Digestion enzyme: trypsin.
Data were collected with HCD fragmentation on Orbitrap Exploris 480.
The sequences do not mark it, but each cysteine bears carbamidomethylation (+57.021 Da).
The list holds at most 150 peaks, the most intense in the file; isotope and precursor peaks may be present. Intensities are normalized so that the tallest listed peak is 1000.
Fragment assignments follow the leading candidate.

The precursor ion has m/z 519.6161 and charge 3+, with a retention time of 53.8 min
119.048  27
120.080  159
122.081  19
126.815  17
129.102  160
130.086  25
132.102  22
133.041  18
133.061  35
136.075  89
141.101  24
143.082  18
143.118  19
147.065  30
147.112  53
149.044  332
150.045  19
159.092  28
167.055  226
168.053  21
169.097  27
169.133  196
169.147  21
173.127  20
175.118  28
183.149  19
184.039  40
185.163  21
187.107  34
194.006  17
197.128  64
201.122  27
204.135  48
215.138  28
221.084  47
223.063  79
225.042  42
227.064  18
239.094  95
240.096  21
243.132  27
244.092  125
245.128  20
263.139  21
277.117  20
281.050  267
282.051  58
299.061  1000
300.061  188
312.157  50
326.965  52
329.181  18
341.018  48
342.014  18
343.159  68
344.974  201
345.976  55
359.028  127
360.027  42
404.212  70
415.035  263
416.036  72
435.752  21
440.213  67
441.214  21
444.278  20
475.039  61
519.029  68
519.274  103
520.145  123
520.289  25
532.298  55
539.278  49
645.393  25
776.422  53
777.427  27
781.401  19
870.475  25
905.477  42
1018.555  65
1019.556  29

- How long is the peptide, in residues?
  It contains 14 residues.

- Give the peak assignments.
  [(147.112, "y1+"), (204.135, "y2+"), (404.212, "y4+"), (532.298, "y5+"), (645.393, "y6+"), (776.422, "y7+"), (905.477, "y8+"), (1018.555, "y9+"), (197.128, "b2+"), (312.157, "b3+"), (440.213, "b4+"), (539.278, "b5+"), (781.401, "b7+"), (129.102, "y1-H2O+"), (130.086, "y1-NH3+"), (187.107, "y2-NH3+"), (169.133, "a2+"), (441.214, "b4+ iso1"), (777.427, "y7+ iso1"), (1019.556, "y9+ iso1")]

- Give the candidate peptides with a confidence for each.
  PVDQVLEMLKAEGK - 0.99

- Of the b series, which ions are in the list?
  b2, b3, b4, b5 and b7.